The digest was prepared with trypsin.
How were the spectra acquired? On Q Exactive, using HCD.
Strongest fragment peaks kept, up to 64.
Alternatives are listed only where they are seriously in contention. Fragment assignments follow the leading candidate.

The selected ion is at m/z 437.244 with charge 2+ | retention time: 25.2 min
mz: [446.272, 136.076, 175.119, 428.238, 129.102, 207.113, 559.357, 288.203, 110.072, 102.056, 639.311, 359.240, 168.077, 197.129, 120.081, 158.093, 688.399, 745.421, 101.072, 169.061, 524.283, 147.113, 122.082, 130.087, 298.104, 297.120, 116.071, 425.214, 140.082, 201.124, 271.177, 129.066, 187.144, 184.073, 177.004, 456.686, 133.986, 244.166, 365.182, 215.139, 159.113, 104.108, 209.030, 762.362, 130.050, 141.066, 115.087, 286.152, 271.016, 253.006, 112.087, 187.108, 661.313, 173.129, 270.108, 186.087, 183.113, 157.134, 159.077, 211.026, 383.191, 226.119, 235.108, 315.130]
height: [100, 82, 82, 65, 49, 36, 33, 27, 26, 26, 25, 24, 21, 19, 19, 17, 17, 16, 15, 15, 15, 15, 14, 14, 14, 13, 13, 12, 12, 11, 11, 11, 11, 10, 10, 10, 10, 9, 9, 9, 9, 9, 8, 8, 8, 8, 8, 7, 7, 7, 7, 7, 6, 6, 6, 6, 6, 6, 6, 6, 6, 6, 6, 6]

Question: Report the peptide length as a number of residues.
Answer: Length: 8 residues.

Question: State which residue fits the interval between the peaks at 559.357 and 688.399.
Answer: A residue mass of 129.043, that of glutamate (E), matches the observed gap of 129.042.

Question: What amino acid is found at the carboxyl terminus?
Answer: R, arginine.

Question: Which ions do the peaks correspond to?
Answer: 175.119 is y_1, 288.203 is y_2, 359.240 is y_3, 446.272 is y_4, 559.357 is y_5, 688.399 is y_6, 745.421 is y_7, 186.087 is b_2, 315.130 is b_3, 271.177 is y_2-NH3, 168.077 is b_2-H2O, 169.061 is b_2-NH3, 297.120 is b_3-H2O, 298.104 is b_3-NH3, 101.072 is a_1, 158.093 is a_2, 428.238 is precursor-H2O^2, 141.066 is internal SA-H2O, 159.077 is internal SA, 173.129 is internal IS-CO, 183.113 is internal IS-H2O, 201.124 is internal IS, 102.056 is immonium E, 112.087 is immonium R-NH3

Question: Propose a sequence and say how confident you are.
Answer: QGEISAIR
How sure: confident
Competing matches: -

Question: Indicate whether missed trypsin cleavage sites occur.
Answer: Missed cleavages: none.

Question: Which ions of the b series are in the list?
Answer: b2 and b3.

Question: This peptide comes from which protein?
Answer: Uncharacterized protein (BOX15_Mlig030465g1, A0A267EJ58), residues 83 to 90; the same sequence is also encoded elsewhere (other genes: 1).